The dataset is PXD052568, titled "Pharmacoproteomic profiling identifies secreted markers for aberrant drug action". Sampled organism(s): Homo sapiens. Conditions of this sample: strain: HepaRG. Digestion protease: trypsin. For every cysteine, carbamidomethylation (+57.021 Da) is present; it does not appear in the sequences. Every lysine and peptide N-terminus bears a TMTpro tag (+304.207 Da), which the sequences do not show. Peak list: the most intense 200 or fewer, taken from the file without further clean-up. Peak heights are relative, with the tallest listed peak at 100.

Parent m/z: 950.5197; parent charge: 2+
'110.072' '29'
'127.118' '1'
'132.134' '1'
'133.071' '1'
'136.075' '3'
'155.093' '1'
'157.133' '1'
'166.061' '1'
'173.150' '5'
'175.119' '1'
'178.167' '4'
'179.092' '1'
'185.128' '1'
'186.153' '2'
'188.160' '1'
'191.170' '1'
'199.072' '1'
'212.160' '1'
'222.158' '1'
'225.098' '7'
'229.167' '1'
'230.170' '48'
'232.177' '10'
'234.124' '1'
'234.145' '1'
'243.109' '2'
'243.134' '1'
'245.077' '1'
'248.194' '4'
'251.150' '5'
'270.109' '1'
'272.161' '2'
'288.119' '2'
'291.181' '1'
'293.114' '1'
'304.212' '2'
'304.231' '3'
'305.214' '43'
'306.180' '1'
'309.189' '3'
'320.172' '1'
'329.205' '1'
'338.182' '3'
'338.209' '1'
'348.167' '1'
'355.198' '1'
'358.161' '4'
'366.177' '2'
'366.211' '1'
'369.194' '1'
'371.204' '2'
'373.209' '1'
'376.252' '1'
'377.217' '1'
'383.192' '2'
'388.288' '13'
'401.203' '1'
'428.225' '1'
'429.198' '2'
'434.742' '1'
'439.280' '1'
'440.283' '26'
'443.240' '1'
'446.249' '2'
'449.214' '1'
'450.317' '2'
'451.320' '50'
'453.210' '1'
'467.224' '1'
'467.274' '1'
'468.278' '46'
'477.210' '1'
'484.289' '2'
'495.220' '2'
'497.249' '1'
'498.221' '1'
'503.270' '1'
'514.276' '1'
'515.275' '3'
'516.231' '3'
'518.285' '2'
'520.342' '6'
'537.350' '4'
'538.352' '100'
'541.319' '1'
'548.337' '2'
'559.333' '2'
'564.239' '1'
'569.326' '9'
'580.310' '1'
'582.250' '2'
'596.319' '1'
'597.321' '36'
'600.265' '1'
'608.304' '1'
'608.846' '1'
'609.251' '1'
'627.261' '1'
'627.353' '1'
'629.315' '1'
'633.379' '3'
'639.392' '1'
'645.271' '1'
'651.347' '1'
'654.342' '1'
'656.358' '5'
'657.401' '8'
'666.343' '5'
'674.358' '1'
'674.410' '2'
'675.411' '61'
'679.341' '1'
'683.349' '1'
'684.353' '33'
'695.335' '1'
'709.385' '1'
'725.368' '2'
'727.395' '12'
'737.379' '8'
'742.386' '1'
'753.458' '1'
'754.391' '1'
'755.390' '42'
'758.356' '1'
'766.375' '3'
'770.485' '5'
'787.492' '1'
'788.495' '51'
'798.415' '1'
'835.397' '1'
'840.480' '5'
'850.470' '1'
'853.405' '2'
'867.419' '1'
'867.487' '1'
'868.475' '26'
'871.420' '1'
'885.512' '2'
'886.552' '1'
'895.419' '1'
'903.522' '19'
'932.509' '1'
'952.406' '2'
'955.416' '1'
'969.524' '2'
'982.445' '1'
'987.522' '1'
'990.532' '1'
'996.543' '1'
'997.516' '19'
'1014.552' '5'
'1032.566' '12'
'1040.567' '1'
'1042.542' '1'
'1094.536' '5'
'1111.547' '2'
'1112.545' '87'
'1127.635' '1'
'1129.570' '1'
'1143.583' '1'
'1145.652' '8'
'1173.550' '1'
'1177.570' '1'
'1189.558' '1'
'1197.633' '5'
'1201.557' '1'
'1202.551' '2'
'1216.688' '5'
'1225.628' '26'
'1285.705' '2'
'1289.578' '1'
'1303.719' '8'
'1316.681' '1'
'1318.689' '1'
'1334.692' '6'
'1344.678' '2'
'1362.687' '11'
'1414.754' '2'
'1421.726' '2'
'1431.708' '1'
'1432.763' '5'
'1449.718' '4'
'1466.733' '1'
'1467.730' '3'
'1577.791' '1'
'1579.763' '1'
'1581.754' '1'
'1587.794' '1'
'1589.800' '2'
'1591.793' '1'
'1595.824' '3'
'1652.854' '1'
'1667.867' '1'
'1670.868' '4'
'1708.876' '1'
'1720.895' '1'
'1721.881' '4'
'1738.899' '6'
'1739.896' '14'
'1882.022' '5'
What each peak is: 451.320 -> y1; 538.352 -> y2; 675.411 -> y3; 788.495 -> y4; 903.522 -> y5; 1032.566 -> y6; 1145.652 -> y7; 1216.688 -> y8; 608.846 -> y8^2; 1303.719 -> y9; 1432.763 -> y10; 468.278 -> b1; 597.321 -> b2; 684.353 -> b3; 755.390 -> b4; 868.475 -> b5; 997.516 -> b6; 1112.545 -> b7; 1225.628 -> b8; 1362.687 -> b9; 1449.718 -> b10; 725.368 -> b10^2; 520.342 -> y2-H2O; 657.401 -> y3-H2O; 770.485 -> y4-H2O; 885.512 -> y5-H2O; 1014.552 -> y6-H2O; 1127.635 -> y7-H2O; 1285.705 -> y9-H2O; 1414.754 -> y10-H2O; 666.343 -> b3-H2O; 737.379 -> b4-H2O; 850.470 -> b5-H2O; 1094.536 -> b7-H2O; 1344.678 -> b9-H2O; 1431.708 -> b10-H2O; 440.283 -> a1; 569.326 -> a2; 656.358 -> a3; 727.395 -> a4; 840.480 -> a5; 969.524 -> a6; 1197.633 -> a8; 1334.692 -> a9; 1421.726 -> a10; 157.133 -> internal-AL-CO; 185.128 -> internal-AL; 225.098 -> internal-HS; 243.134 -> internal-LE; 245.077 -> internal-ED; 251.150 -> internal-LH; 270.109 -> internal-ESA-H2O; 272.161 -> internal-SAL; 288.119 -> internal-ESA; 320.172 -> internal-LHS-H2O; 338.182 -> internal-LHS; 358.161 -> internal-LED; 366.177 -> internal-DLH; 401.203 -> internal-ESAL; 429.198 -> internal-ALED; 453.210 -> internal-DLHS; 495.220 -> internal-EDLH; 110.072 -> imm H; 136.075 -> imm Y; 305.214 -> cleaved tag; 132.134 -> reporter ion
Best hit: YESALEDLHSK (prob. 99%)
Modifications: only the fixed ones
Formula: C72[13C]14H136N16[15N]4O27
Calculated monoisotopic mass: 1899.0235 Da
Mass error: +0.7 ppm
Share of listed intensity explained: 77%
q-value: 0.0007
From protein: Aldehyde oxidase (AOX1, Q06278)
Location: 549-559
Residues the ladder does not order: none